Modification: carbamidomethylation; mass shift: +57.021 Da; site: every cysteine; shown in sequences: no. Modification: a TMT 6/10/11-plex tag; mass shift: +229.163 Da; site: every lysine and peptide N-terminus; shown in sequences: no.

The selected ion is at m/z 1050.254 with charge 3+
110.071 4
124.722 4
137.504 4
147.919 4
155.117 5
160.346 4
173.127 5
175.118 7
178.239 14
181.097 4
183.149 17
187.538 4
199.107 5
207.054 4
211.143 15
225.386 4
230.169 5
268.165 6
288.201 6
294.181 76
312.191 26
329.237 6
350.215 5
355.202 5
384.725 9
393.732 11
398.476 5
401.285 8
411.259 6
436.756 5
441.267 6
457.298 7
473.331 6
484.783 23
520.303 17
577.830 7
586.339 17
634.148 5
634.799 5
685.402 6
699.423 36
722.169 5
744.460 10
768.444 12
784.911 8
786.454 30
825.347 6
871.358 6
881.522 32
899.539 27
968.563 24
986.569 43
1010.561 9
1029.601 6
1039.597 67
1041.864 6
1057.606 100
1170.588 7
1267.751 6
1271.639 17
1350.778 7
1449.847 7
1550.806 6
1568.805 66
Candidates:
1. VQELSLSAPLTVLPTVTCEHTIEILR	very high
PTMs: only the fixed ones; Formula: C137[13C]4H239N34[15N]O43S; Monoisotopic mass: 3147.7416 Da; Bonds covered: 18 of 25; Source protein: Cystathionine beta-synthase (CBS, A0ABI7ZK01); Location: 653-678; Protein's organism: Felis catus
Fragment assignments:
imm H: 110.071
y1: 175.118
int(PT-H2O): 181.097
int(PL-CO): 183.149
int(PT): 199.107
int(PL): 211.143
intact tag: 230.169
y2: 288.201
int(PLT-H2O): 294.181
int(PLT): 312.191
b1: 329.237
y3: 401.285
int(PLTV): 411.259
y7++: 441.267
b2: 457.298
b3: 586.339
b4: 699.423
y6: 744.460
b5-H2O: 768.444
y13++: 784.911
b5: 786.454
y7: 881.522
b6: 899.539
b7-H2O: 968.563
b7: 986.569
y8: 1010.561
b8-H2O: 1039.597
b8: 1057.606
y9: 1170.588
b10: 1267.751
y10: 1271.639
b11-H2O: 1350.778
b12-H2O: 1449.847
y13-H2O: 1550.806
y13: 1568.805

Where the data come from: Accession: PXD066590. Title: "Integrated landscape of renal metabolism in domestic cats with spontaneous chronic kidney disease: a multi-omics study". Sample: Felis catus. Recorded for this sample: material: kidney cortex. Proteolysis: trypsin. Instrument = Orbitrap Fusion Lumos.